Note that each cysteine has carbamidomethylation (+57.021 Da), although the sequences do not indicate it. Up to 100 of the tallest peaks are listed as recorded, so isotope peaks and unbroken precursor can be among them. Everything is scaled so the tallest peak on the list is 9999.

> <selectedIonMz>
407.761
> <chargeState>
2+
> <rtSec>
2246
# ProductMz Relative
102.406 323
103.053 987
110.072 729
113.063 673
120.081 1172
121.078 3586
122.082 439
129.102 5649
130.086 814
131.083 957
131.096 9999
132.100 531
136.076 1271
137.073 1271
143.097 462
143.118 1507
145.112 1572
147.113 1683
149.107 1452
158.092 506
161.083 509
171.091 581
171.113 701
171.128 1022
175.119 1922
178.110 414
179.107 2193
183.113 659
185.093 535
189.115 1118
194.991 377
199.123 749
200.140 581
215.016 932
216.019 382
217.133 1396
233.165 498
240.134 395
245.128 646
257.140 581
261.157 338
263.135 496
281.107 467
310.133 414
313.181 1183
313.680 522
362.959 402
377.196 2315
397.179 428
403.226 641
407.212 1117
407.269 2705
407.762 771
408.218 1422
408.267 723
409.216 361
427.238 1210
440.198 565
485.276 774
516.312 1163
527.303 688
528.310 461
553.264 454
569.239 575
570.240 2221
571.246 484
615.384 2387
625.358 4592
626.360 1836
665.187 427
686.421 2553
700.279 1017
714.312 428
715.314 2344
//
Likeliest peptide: KAVILDR
How sure: 0.85
Close rivals: KAVEVLR, probability 0.05
The fragments do not clearly separate these candidates.
Calculated monoisotopic mass: 813.5072 Da; Bond coverage: 5 of 6; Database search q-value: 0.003; Protein's organism: Physcomitrium patens; Residues whose order the peaks leave open: L5-D6
Fragment matches, assuming the first: y(1) (175.12) | y(3) (403.23) | y(4) (516.31) | y(5) (615.38) | y(6) (686.42) | b(2) (200.14) | y(1)-17 (158.09) | b(2)-17 (183.11) | precursor(2+) (407.76) | precursor(2+) M+1 (408.27)

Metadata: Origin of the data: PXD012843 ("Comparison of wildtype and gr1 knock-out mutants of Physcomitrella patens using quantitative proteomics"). Taxonomy: Physcomitrium patens. Experimental condition: material: protonema; treatment: low light; mixed genotypes: wild type background (plastid roGFP2 sensor line) and gr1 knockout. For digestion, trypsin was used. Spectra were acquired by HCD fragmentation; the instrument was Q Exactive.